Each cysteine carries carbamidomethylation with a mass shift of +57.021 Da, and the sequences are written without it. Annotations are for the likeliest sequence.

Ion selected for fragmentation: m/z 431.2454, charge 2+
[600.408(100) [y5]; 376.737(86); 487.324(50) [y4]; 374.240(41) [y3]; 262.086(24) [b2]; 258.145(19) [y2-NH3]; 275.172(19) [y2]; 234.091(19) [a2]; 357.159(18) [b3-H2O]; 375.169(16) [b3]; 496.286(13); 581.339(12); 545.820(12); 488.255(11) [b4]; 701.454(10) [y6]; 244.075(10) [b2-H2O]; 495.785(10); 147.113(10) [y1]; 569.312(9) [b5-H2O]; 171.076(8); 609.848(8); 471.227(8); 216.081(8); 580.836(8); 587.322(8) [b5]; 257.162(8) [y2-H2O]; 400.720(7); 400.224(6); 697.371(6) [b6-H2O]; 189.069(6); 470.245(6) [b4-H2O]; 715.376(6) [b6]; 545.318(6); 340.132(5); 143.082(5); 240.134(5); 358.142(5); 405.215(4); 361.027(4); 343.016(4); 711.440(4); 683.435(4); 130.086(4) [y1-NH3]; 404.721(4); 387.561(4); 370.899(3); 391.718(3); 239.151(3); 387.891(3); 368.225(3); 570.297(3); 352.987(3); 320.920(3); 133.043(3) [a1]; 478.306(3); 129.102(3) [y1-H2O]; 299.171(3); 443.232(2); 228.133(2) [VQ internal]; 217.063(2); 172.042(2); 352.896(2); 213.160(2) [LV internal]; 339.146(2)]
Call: CTLLVQK (confidence 0.99)
Modifications: only the fixed ones | Theoretical neutral mass: 860.4790 Da | Cleavages seen: 6 of 6 | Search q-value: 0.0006 | Protein: Serine-repeat antigen protein 6 (SERA6, Q9TY96) | Position in protein: 337-343 | Peptide ends: one end was not made by the enzyme | Order not fixed by the main ion series: none

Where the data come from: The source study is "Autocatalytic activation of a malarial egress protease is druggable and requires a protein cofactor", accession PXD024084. Organism: Plasmodium falciparum 3D7. Experimental condition: material: schizonts (in human erythrocytes); extract: anti-HA immunoprecipitate, SDS-PAGE gel band; fraction: gel band A. The proteins were cleaved with trypsin. MS/MS on Orbitrap Fusion Lumos, fragmentation by CID.